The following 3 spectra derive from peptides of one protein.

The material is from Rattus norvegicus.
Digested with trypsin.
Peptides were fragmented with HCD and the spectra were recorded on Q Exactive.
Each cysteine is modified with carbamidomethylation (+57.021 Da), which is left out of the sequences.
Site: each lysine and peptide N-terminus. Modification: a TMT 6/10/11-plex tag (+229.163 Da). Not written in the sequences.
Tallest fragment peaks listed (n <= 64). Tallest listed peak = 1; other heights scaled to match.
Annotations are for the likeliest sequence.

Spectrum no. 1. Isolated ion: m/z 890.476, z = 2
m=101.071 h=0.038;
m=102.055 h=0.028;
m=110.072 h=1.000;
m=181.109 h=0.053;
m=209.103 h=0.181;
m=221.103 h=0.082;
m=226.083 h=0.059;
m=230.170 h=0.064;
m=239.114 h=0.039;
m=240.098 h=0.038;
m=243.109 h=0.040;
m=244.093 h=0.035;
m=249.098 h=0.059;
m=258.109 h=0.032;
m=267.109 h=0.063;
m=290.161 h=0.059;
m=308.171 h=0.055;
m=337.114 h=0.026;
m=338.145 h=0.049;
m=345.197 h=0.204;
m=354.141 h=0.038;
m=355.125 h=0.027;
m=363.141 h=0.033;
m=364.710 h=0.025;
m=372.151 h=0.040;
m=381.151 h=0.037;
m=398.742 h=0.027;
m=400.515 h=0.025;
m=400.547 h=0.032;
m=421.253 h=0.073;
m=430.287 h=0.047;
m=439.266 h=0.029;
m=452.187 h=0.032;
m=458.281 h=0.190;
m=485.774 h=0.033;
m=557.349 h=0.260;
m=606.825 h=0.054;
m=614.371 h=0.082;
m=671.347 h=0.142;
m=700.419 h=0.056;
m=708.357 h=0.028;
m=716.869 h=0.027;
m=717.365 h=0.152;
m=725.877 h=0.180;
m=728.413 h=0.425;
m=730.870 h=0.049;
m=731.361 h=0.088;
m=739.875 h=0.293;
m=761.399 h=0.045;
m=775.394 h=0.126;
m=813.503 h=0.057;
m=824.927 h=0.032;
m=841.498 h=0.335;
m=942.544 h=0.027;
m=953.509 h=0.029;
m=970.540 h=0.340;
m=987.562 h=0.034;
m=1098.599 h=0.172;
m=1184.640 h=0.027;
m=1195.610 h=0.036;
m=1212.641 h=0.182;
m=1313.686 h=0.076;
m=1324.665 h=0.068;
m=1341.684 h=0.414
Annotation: imm Q (101.071), imm E (102.055), imm H (110.072), HA-CO internal (181.109), HA internal (209.103), NE-H2O internal (226.083), tag ion (230.170), EH-CO internal (239.114), EQ-H2O internal (240.098), QN internal (243.109), NE internal (244.093), EH-H2O internal (249.098), EQ internal (258.109), EH internal (267.109), HAV internal (308.171), EHA internal (338.145), b1 (345.197), EQN-H2O internal (354.141), NEH-H2O internal (363.141), EQN internal (372.151), NEH internal (381.151), y4-H2O (421.253), a2 (430.287), y4 (439.266), NEHA internal (452.187), b2 (458.281), b3 (557.349), b4 (614.371), a5 (700.419), b5 (728.413), b11-H2O 2+ (730.870), b11-NH3 2+ (731.361), b11 2+ (739.875), b12 2+ (775.394), a6 (813.503), b13 2+ (824.927), b6 (841.498), a7 (942.544), b7-NH3 (953.509), b7 (970.540), b8 (1098.599), a9 (1184.640), b9-NH3 (1195.610), b9 (1212.641), a10 (1313.686), b10-NH3 (1324.665), b10 (1341.684)
Putative peptide: DLVGNIEQNEHAVI [99%]

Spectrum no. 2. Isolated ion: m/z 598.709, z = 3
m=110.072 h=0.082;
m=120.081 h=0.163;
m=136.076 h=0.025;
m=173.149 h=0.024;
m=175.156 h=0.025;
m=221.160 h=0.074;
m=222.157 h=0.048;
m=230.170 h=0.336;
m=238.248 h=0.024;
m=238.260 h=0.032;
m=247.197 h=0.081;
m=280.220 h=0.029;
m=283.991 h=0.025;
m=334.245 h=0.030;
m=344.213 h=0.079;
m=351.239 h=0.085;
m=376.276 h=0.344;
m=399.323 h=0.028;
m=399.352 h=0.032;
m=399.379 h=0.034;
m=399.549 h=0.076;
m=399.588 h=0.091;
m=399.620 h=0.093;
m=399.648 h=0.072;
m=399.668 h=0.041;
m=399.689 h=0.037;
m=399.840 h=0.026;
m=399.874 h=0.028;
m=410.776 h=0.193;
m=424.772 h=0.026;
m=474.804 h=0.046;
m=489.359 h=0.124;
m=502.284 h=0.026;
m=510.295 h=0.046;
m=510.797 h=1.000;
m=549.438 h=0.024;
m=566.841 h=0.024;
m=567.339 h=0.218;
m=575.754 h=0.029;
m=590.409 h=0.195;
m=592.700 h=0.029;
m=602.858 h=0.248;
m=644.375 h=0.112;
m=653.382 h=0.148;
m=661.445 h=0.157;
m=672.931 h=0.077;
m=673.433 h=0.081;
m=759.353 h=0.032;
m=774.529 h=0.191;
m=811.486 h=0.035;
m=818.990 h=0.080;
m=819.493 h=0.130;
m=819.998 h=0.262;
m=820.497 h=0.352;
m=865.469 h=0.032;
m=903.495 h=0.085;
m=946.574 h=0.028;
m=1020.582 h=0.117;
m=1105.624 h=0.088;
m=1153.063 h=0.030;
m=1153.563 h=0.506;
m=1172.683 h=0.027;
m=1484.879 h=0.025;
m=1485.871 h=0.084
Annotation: imm F (120.081), tag ion (230.170), b2 2+ (351.239), y1 (376.276), b3 2+ (424.772), y2 (489.359), b5-NH3 2+ (502.284), b5 2+ (510.797), b6 2+ (567.339), y3 (590.409), prec-H2O 3+ (592.700), b7 2+ (602.858), b8-H2O 2+ (644.375), b8 2+ (653.382), y4 (661.445), y5 (774.529), y7 (946.574), b5 (1020.582)
Putative peptide: KNFGDLATIK [99%]

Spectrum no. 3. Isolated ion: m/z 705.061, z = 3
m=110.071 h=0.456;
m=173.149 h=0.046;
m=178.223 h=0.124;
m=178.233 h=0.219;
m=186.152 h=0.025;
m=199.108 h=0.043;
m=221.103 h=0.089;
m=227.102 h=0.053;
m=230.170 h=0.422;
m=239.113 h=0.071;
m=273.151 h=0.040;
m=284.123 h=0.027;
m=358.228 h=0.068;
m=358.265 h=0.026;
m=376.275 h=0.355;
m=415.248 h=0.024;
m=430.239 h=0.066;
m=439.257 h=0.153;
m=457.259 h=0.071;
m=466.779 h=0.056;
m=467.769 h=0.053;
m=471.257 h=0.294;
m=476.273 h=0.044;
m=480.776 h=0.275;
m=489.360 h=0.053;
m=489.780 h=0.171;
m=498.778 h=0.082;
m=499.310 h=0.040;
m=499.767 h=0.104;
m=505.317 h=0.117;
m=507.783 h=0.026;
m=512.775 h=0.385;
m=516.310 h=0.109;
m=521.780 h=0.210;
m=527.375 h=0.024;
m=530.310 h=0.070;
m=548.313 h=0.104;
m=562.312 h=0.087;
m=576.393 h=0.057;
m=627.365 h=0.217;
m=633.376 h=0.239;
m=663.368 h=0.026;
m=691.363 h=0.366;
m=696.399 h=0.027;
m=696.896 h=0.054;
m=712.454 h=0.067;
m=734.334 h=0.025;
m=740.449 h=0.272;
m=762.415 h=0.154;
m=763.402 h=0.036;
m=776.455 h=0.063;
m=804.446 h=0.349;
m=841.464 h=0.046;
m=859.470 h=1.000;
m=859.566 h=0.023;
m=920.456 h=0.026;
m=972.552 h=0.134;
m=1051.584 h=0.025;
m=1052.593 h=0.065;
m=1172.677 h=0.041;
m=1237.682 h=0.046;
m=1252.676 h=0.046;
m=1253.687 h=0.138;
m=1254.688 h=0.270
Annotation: imm H (110.071), PE-CO internal (199.108), HT-H2O internal (221.103), PE internal (227.102), tag ion (230.170), HT internal (239.113), PEG internal (284.123), y1-H2O (358.265), y1 (376.275), y6 2+ (430.239), VIPE internal (439.257), b6 2+ (471.257), b2 (476.273), b3-CH4SO (499.310), y2 (505.317), b7-H2O 2+ (512.775), b7 2+ (521.780), b8-H2O 2+ (562.312), b4-CH4SO (627.365), y4 (633.376), a4 (663.368), b4 (691.363), b5-CH4SO (740.449), y5 (762.415), a5 (776.455), b5 (804.446), y6-H2O (841.464), y6 (859.470), y7 (972.552), y9 (1172.677), b9-NH3 (1237.682)
Putative peptide: M(+15.99)VSQIHTVIPEGAEK [99%]

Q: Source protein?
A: Macrophage mannose receptor 1 (Mrc1, D3ZD31).

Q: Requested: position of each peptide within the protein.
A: MVSQIHTVIPEGAEK (495-509), KNFGDLATIK (837-846), DLVGNIEQNEHAVI (1450-1463).

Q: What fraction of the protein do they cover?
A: Out of 1463 residues, 39; that is 3%.